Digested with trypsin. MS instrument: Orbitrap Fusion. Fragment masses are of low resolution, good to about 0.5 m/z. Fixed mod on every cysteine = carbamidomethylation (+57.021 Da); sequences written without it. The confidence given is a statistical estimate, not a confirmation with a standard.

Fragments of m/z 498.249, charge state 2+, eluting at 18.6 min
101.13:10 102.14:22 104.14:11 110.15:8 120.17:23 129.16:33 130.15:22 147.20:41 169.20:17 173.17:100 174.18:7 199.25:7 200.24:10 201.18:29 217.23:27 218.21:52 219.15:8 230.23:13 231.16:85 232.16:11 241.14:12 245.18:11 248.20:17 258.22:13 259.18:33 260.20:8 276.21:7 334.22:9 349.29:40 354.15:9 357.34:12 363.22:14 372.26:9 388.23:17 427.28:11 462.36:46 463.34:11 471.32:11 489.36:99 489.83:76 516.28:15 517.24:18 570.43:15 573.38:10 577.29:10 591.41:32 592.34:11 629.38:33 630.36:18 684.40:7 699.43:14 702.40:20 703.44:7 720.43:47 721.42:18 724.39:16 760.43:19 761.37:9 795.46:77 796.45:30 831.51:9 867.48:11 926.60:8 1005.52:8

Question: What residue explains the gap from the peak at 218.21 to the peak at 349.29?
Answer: It works out to 131.08, which fits methionine (M) (residue mass 131.04).

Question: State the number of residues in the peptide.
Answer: 8 amino acid residues.

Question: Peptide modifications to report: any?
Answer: No, none to report.

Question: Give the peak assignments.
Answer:
489.36: prec-H2O²⁺
218.21: y2
720.43: y6
462.36: y4
147.20: y1
349.29: y3
259.18: b2-NH3
129.16: y1-H2O
629.38: b5-H2O
591.41: y5
201.18: y2-NH3
120.17: imm(F)
702.40: y6-H2O
760.43: b6-H2O
517.24: b4-NH3
721.42: y6 isotope
248.20: a2
388.23: b3-NH3
516.28: b4-H2O
258.22: b2-H2O
104.14: imm(M)
592.34: y5 isotope
867.48: y7
463.34: y4 isotope
573.38: y5-H2O
101.13: a1
200.24: y2-H2O
831.51: b7-H2O
276.21: b2

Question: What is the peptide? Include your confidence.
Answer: QFEELMAK [99%]

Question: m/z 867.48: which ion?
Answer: m/z 867.48, ion y7, the last 7 residues (FEELMAK), charge 1+.

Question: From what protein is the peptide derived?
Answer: Sulfurtransferase (Nmar_0441, A9A5D8), residues 67 to 74.

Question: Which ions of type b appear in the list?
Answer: b2.